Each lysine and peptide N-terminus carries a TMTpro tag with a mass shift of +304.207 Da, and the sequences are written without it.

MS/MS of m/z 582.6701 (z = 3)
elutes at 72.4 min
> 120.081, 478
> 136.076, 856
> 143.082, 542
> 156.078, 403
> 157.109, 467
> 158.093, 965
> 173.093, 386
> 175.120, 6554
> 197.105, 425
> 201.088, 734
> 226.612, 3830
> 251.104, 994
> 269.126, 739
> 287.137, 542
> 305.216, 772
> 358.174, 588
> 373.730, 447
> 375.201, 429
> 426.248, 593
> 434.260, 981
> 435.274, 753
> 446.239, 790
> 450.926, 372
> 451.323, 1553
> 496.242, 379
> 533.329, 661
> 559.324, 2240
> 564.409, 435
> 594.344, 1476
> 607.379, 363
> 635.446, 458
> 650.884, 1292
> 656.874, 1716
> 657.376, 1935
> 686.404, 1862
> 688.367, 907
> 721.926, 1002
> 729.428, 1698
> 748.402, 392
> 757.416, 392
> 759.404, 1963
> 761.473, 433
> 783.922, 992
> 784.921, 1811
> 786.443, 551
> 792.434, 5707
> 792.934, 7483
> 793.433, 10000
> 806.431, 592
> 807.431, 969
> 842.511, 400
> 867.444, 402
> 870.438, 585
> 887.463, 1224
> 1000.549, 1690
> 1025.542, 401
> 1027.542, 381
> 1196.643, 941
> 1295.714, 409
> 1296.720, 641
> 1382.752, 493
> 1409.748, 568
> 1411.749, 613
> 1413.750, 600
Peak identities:
* 175.120 = y1 +R
* 375.201 = y3 +AE
* 446.239 = y4 +A
* 559.324 = y5 +L
* 688.367 = y6 +E
* 759.404 = y7 +A
* 887.463 = y8 +Q
* 1000.549 = y9 +L
* 656.874 = y12(2+) +VGR
* 434.260 = b1 +E
* 533.329 = b2 +V
* 373.730 = b4(2+) +GR
* 594.344 = b8(2+)
* 650.884 = b9(2+) +L
* 686.404 = b10(2+) +A
* 721.926 = b11(2+) +A
* 786.443 = b12(2+) +E
* 157.109 = y1-H2O
* 158.093 = y1-NH3
* 287.137 = y2-NH3
* 358.174 = y3-NH3
* 870.438 = y8-NH3
* 1196.643 = y11-NH3
* 1295.714 = y12-NH3
* 729.428 = b4-NH3
* 842.511 = b5-NH3
* 305.216 = whole tag
* 657.376 = y12(2+)+i
* 1296.720 = y12-NH3+i
Candidate: EVGRLQAELAAER (99%)
Mods: only the fixed ones
Molecular formula: C68[13C]7H129N21[15N]2O24
Intensity explained: 43%
Bonds covered: 11 of 12
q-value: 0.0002
Protein: Leucine zipper putative tumor suppressor 3 (Lzts3, A2AHG0)
Protein positions: 603-615
Protein's organism: Mus musculus
Precursor neutral mass: 1744.988 Da

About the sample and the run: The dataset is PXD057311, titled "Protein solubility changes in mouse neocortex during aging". The sample derives from Mus musculus. Sample details: run type: fraction series; material: neocortex; fraction: basic pH fraction 54. Digested with trypsin. Instrument and fragmentation method: Orbitrap Exploris 480, HCD.